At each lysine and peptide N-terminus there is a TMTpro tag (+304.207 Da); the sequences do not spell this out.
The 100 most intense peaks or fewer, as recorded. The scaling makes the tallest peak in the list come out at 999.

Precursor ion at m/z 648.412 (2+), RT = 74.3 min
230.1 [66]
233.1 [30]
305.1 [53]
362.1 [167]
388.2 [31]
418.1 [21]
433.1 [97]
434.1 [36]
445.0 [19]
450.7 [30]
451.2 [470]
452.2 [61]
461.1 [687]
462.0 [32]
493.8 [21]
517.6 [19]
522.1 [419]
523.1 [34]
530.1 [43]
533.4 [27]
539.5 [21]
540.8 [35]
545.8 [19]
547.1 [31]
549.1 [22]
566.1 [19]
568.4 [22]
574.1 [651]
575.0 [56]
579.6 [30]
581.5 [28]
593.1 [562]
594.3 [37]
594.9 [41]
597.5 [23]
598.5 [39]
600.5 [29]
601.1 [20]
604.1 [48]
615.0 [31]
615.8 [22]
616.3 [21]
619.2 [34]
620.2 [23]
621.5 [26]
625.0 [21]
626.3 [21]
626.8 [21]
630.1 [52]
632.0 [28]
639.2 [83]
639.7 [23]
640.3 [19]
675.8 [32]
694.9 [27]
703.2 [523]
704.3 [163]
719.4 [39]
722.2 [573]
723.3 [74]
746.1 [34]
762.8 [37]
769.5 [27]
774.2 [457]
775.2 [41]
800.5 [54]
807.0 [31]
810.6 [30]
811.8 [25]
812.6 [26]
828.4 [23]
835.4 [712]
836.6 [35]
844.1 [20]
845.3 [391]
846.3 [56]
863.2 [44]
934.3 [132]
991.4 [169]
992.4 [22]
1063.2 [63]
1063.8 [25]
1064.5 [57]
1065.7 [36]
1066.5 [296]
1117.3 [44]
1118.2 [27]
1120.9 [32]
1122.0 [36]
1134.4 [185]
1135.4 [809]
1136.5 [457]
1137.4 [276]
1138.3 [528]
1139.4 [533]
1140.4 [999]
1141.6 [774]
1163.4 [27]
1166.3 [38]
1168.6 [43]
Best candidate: GVIEAAK
Certainty: almost certain
PTMs: only the fixed ones; Formula: C46[13C]14H104N10[15N]4O16; Theoretical neutral mass: 1294.8106 Da; Explained intensity: 48%; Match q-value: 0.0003; Residues whose order the peaks leave open: none
Marked peaks:
mz,ion
362.1,b1+
433.1,a2+ or y1-H2O+
451.2,y1+
452.2,y1+ isotope
461.1,b2+
462.0,b2+ isotope
522.1,y2+
523.1,y2+ isotope
574.1,b3+
575.0,b3+ isotope
593.1,y3+
594.3,y3+ isotope
639.2,precursor-H2O++
703.2,b4+
704.3,b4+ isotope
722.2,y4+
723.3,y4+ isotope
774.2,b5+
775.2,b5+ isotope
835.4,y5+
845.3,b6+
846.3,b6+ isotope
934.3,y6+

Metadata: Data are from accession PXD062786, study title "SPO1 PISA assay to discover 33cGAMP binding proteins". organism=Bacillus phage SPO1. Digestion enzyme: trypsin. Mass spectrometer: Orbitrap Eclipse. Fragmentation method: CID. MS2 resolution: low (0.5 m/z tolerance).